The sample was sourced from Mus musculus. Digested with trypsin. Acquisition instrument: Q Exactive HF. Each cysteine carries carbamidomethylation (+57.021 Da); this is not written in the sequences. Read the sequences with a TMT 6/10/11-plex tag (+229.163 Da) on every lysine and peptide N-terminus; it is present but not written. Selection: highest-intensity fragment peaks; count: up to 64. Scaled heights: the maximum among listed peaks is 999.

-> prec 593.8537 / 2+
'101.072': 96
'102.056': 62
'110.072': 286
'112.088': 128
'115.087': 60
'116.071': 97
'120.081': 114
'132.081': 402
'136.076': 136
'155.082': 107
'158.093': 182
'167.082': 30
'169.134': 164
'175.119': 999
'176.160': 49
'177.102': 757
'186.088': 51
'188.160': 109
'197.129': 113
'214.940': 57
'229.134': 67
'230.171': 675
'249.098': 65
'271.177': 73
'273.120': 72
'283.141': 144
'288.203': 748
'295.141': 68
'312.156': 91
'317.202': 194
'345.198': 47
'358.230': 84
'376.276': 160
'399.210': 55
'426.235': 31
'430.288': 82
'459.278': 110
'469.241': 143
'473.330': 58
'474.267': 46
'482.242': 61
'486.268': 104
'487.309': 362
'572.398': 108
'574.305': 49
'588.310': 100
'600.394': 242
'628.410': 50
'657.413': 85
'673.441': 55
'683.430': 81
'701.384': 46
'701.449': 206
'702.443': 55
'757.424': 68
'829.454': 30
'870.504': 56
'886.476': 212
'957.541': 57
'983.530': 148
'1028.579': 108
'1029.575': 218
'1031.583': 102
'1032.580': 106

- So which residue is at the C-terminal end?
  The residue is arginine (R).

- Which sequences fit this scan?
  SLGLTPVDR
Chance of being right: 0.99

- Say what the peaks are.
  y1 175.119, y4 486.268, y7 757.424, y8 870.504, b1 317.202, b2 430.288, b3 487.309, b4 600.394, y1-NH3 158.093, y2-NH3 273.120, y4-NH3 469.241, b5-H2O 683.430, a4 572.398, internal-PVD 312.156, imm. R-NH3 112.088, cleaved tag 230.171

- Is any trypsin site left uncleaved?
  It has none.

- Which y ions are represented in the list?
  y1, y4, y7 and y8.

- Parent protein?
  [F-actin]-monooxygenase MICAL3 (Mical3, Q8CJ19), residues 1335 to 1343.